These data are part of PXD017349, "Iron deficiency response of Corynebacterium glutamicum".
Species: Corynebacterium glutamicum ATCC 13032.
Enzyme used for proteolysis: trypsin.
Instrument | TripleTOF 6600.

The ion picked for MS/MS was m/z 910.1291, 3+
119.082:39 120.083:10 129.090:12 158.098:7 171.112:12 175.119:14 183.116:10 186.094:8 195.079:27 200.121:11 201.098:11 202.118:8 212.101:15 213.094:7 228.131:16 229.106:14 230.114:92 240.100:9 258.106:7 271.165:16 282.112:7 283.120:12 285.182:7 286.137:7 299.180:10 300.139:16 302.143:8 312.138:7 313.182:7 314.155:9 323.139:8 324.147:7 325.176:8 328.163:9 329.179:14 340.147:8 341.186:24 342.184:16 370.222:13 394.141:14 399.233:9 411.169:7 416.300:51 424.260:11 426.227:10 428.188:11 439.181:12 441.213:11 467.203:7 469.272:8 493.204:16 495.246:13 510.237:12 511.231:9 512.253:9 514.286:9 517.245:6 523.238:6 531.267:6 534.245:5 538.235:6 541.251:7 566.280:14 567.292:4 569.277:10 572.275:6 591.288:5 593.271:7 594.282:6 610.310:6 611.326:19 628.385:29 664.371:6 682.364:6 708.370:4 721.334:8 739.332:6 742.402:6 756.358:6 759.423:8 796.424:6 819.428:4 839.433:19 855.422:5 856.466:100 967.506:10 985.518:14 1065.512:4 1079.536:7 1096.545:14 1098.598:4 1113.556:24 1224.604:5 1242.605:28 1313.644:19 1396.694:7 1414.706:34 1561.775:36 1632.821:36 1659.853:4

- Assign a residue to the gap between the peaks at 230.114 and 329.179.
  Delta = 99.065; match: valine (V) (residue mass 99.068).

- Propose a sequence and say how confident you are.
  TQVNNAGAVVAAAFTAEQEPMPDKLR
Reliability: 0.99
Lower-ranked matches: none found

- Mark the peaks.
  120.083 is F immonium, 171.112 is int AV, 175.119 is y1, 202.118 is a2, 212.101 is b2-18, 230.114 is b2, 328.163 is int VNN, 329.179 is b3, 416.300 is y3, 569.277 is int PMPDK, 628.385 is y5, 682.364 is int PMPDKL, 739.332 is b8-17, 742.402 is y6-17, 756.358 is b8, 759.423 is y6, 839.433 is y7-17, 855.422 is b9, 856.466 is y7, 967.506 is y8-18, 985.518 is y8, 1079.536 is b12-17, 1096.545 is y9-17, 1113.556 is y9, 1224.604 is y10-18, 1242.605 is y10, 1313.644 is y11, 1396.694 is y12-18, 1414.706 is y12, 1561.775 is y13, 1632.821 is y14

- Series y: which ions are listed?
  y1, y3, y5, y6, y7, y8, y9, y10, y11, y12, y13 and y14.